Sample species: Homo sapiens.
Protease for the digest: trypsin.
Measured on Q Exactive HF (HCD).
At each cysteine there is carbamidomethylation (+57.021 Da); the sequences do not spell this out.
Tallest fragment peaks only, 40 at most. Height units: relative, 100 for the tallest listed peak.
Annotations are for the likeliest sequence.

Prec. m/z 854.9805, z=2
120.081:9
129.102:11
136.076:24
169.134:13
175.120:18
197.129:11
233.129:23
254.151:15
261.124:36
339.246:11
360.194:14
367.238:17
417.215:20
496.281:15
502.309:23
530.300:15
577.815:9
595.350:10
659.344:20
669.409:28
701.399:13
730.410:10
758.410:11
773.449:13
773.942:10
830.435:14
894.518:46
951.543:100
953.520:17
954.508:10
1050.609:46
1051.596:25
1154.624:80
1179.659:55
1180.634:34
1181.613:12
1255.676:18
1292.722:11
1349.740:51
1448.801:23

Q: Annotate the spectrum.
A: y1+ = 175.120, y6+ = 669.409, y8+ = 894.518, y9+ = 951.543, y10+ = 1050.609, y11+ = 1179.659, y12+ = 1292.722, y15++ = 773.449, b2+ = 261.124, b3+ = 360.194, b4+ = 417.215, b5+ = 530.300, b6+ = 659.344, b7+ = 758.410, a2+ = 233.129, a5+ = 502.309, int PV-CO = 169.134, int PV = 197.129, int PVG = 254.151, int PVGI = 367.238, int PVGIE = 496.281, int PVGIEV = 595.350, imm. Y = 136.076

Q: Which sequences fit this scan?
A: YPVGIEVGPQPQGVLR, probability 99%

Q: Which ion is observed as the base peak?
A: That's y9+ at m/z 951.543, in other words the last 9 residues (GPQPQGVLR), charge 1+.

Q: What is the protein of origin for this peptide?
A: Aspartoacylase (ASPA, P45381), residues 173 to 188.